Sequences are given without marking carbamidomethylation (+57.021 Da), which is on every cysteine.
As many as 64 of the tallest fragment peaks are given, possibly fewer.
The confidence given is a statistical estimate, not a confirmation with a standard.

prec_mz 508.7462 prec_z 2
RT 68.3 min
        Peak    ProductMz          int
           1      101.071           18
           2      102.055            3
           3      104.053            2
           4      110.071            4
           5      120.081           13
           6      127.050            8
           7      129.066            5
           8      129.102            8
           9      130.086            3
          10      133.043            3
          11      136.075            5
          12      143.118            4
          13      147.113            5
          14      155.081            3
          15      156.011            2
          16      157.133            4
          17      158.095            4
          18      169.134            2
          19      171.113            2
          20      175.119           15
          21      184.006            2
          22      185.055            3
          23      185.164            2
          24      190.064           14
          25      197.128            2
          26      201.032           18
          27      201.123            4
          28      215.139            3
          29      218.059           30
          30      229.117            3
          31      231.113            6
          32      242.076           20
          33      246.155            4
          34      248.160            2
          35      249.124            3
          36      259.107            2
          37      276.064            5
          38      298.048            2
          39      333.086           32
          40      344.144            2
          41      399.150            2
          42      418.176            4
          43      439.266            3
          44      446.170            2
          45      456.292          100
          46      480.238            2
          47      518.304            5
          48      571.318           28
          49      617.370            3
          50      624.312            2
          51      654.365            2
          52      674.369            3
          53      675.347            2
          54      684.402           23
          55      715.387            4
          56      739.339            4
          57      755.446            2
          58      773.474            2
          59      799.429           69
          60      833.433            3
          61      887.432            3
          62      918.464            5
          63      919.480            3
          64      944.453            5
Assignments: 175.12 -> y1, 246.16 -> y2, 456.29 -> y4, 571.32 -> y5, 684.40 -> y6, 799.43 -> y7, 480.24 -> y8²⁺, 218.06 -> b2, 333.09 -> b3, 446.17 -> b4, 439.27 -> y4-NH3, 190.06 -> a2, 418.18 -> a4, 201.12 -> int DL-CO, 229.12 -> int DL, 276.06 -> int CD, 344.14 -> int DLD, 133.04 -> imm C(cam)
Peptide matches:
1) GCDLDPLAR	99%
Monoisotopic mass: 1015.4757 Da; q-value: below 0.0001; Precursor neutral mass: 1015.478 Da; Residues the ladder does not order: P6-L7

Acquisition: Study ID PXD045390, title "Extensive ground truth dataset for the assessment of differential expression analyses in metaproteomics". Digestion enzyme: trypsin. Mass spectrometer: Orbitrap Exploris 480. Fragmentation method: HCD.